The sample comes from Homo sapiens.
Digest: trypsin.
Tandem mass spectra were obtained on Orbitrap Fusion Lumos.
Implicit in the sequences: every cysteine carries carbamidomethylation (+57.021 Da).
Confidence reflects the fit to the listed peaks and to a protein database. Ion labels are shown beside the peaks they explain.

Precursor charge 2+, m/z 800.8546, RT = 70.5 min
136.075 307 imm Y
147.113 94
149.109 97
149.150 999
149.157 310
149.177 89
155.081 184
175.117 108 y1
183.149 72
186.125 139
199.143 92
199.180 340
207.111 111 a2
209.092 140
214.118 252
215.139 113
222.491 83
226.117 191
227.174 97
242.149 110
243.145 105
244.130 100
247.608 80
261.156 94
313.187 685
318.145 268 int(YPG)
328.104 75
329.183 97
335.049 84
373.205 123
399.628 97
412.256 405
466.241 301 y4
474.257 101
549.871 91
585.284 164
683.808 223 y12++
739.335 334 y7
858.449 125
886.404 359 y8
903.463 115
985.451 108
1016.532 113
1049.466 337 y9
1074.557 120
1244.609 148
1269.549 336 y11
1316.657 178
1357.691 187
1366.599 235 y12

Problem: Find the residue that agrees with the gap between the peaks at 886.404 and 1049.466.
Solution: The separation is 163.062, consistent with tyrosine (Y) at residue mass 163.063.

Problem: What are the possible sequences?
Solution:
1) AYPGYYFTGDGAYR 99%

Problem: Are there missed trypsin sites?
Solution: No missed sites.

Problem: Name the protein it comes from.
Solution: Acetyl-coenzyme A synthetase 2-like, mitochondrial (ACSS1, Q9NUB1), residues 524 to 537.